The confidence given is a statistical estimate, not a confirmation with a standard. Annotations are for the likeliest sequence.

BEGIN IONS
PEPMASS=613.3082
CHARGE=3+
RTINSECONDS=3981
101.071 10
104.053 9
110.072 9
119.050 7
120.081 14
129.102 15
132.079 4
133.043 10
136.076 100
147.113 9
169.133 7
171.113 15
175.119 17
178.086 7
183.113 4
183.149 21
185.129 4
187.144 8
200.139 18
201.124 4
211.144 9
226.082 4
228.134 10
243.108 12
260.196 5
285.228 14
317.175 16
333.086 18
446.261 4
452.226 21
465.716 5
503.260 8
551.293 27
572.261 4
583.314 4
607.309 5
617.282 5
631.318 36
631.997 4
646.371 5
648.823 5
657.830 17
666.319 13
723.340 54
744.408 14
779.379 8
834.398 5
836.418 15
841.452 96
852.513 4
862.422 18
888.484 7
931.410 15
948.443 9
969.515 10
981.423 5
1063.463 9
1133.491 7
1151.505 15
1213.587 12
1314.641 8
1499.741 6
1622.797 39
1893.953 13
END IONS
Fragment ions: 175.119 -> y1 +R; 503.260 -> y4 +EAQ; 631.318 -> y5 +Q; 744.408 -> y6 +I; 841.452 -> y7 +P; 862.422 -> y14 2+; 243.108 -> b2 +NQ; 572.261 -> b5 +LTD; 834.398 -> b7 +VY; 226.082 -> b2-NH3; 607.309 -> precursor-H2O 3+; 101.071 -> imm. Q; 136.076 -> imm. Y
First choice: NQLTDVYYPIQEAQR
Confidence: 0.99
Molecular formula: C81H124N22O27; Error: +1.2 ppm; Order taken from the database: L3-D5, V6-Y7, E12-Q14
Probably co-isolated: QDHVHIMSMAQC(cam)GDLGDVYNR (4+), giving 452.226 -> y3; 551.293 -> y4; 617.282 -> b5; 666.319 -> y5; 723.340 -> y6

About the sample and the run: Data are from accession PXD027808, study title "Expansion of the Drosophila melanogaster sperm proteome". Material from Drosophila melanogaster was analysed. Sample details: strain: w1118; material: sperm from seminal vesicles; time: 7 days old; medium: cornmeal medium. Enzymatic digestion was performed using trypsin. The measurements were made on Q Exactive.